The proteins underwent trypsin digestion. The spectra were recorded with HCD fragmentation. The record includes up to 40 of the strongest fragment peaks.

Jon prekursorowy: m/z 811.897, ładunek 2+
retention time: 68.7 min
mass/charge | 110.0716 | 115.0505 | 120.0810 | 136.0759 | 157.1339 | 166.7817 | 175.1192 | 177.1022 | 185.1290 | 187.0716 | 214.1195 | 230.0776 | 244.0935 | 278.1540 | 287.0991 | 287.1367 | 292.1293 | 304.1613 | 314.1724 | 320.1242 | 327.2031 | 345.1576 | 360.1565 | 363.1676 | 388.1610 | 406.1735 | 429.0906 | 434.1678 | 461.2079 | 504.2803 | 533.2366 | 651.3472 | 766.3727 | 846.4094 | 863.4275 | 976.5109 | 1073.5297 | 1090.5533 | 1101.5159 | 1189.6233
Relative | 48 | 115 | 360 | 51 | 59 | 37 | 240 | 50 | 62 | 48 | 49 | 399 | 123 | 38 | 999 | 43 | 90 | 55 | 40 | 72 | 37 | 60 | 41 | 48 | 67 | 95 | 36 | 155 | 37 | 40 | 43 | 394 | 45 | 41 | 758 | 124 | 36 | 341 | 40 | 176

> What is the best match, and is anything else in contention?
[+43.0058]-ADGFVNLPDFTVER (99%)

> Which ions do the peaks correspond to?
175.12 is y1 | 304.16 is y2 | 504.28 is y4 | 651.35 is y5 | 766.37 is y6 | 863.43 is y7 | 976.51 is y8 | 1090.55 is y9 | 1189.62 is y10 | 115.05 is b1 | 230.08 is b2 | 287.10 is b3 | 434.17 is b4 | 533.24 is b5 | 287.14 is y2-NH3 | 1073.53 is y9-NH3 | 406.17 is a4 | 214.12 is internal VN | 320.12 is internal DGF | 327.20 is internal VNL | 360.16 is internal PDF | 120.08 is immonium F

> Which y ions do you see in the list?
y1, y2, y4, y5, y6, y7, y8, y9 and y10.